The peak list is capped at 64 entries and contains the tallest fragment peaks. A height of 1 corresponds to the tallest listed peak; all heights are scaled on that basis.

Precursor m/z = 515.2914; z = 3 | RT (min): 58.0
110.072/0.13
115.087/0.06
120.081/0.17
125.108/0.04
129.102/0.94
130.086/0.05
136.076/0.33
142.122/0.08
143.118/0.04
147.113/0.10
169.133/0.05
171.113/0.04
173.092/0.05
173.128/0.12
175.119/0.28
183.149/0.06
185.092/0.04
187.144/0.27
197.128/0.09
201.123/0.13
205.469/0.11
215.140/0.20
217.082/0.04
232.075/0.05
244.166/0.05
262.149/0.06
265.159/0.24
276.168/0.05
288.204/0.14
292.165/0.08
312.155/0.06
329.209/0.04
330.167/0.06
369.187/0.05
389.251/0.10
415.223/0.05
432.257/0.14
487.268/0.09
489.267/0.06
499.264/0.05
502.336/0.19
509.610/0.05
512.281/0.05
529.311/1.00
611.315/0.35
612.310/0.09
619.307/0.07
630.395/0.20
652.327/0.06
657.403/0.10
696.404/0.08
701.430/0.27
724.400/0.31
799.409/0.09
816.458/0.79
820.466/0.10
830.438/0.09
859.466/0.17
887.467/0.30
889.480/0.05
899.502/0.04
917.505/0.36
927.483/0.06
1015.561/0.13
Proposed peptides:
- RPDLEIYKPGLSR 0.99
Mods: none | Formula: C69H114N20O20 | Calculated monoisotopic mass: 1542.8518 Da | Explained intensity: 39% | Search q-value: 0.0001 | Stretches of unproven order: R1-D3, L4-E5, G10-L11
Fragment assignments: 175.119 (y1+ +R), 262.149 (y2+ +S), 432.257 (y4+ +GL), 529.311 (y5+ +P), 265.159 (y5++), 657.403 (y6+ +K), 329.209 (y6++), 820.466 (y7+ +Y), 369.187 (b3+ +RPD), 611.315 (b5+ +LE), 724.400 (b6+ +I), 887.467 (b7+ +Y), 1015.561 (b8+ +K), 415.223 (y4-NH3+), 512.281 (y5-NH3+), 696.404 (a6+), 859.466 (a7+), 509.610 (prec-NH3+++), 136.076 (immonium Y)

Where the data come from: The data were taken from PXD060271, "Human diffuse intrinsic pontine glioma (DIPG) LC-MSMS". Sample source (organism): Homo sapiens. The sample: material: cells; extract: anti-Flag immunoprecipitation. The digesting enzyme was trypsin. Measured on Q Exactive HF (HCD).